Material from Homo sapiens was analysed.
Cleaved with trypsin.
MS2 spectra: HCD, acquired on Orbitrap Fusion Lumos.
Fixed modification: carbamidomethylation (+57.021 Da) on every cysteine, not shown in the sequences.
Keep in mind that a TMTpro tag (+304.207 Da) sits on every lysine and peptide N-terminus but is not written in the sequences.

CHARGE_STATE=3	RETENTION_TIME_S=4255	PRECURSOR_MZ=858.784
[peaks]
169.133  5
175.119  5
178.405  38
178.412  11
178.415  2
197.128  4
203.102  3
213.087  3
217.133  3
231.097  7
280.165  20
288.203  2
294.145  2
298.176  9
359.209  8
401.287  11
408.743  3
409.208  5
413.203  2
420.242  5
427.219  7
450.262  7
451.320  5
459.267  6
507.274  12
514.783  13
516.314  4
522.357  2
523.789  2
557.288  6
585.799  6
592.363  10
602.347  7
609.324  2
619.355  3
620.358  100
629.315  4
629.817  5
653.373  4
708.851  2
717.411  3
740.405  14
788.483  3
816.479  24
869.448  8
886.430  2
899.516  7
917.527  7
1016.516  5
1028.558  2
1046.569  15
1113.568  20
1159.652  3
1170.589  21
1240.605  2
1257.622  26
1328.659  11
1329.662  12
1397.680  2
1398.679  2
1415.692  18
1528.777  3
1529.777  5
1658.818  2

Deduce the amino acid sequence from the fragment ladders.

For the precursor at m/z 858.784 in charge state 3+, the neutral mass is 2573.330 Da.

Starting from water plus a proton (19.018), the y series reads from the C-terminus:
y1 175.119: +156.101 = R
y2 288.203: +113.084 = L/I
y3 401.287: +113.084 = L/I
y4 516.314: +115.027 = D
y5 653.373: +137.059 = H
y6 740.405: +87.032 = S
y7 869.448: +129.043 = E
y8 1016.516: +147.068 = F
y9 1113.568: +97.052 = P
y10 1170.589: +57.021 = G
y11 1257.622: +87.033 = S
y12 1328.659: +71.037 = A
y13 1415.692: +87.033 = S
y14 1528.777: +113.085 = L/I
The last y ion falls 1045.56 short of MH+, which corresponds to an unread stretch

b ladder (N-terminus first), start = proton (1.007):
b1 420.242: +419.235 = D with the terminal +304.21
b2 507.274: +87.032 = S
b3 620.358: +113.084 = L/I
b4 717.411: +97.053 = P
b5 816.479: +99.068 = V
b6 917.527: +101.048 = T
b7 1046.569: +129.042 = E
b8 1159.652: +113.083 = L/I

The spectrum matches DSIPVTELSASGPFESHDLLR, whose calculated mass is 2573.330 Da. The mass differences alone cannot distinguish L from I.

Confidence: almost certain
Peak identities: 620.358 -> b3, 1257.622 -> y11, 816.479 -> b5, 1170.589 -> y10, 280.165 -> int(SIP-H2O), 1113.568 -> y9, 1415.692 -> y13, 1046.569 -> b7, 740.405 -> y6, 507.274 -> b2, 1329.662 -> y12 M+1, 1328.659 -> y12, 401.287 -> y3, 592.363 -> a3, 298.176 -> int(SIP), 869.448 -> y7, 602.347 -> b3-H2O, 917.527 -> b6, 427.219 -> int(PVTE), 231.097 -> int(TE), 899.516 -> b6-H2O, 557.288 -> y9++, 585.799 -> y10++, 169.133 -> int(PV-CO), 1016.516 -> y8, 629.817 -> y11++ M+1, 175.119 -> y1, 420.242 -> b1, 653.373 -> y5, 516.314 -> y4, 629.315 -> y11++, 197.128 -> int(PV), 1159.652 -> b8, 213.087 -> int(TE-H2O), 1528.777 -> y14, 788.483 -> a5, 717.411 -> b4, 203.102 -> int(TE-CO), 1028.558 -> b7-H2O, 1398.679 -> y13-H2O M+1, 1240.605 -> y11-NH3, 1397.680 -> y13-H2O, 288.203 -> y2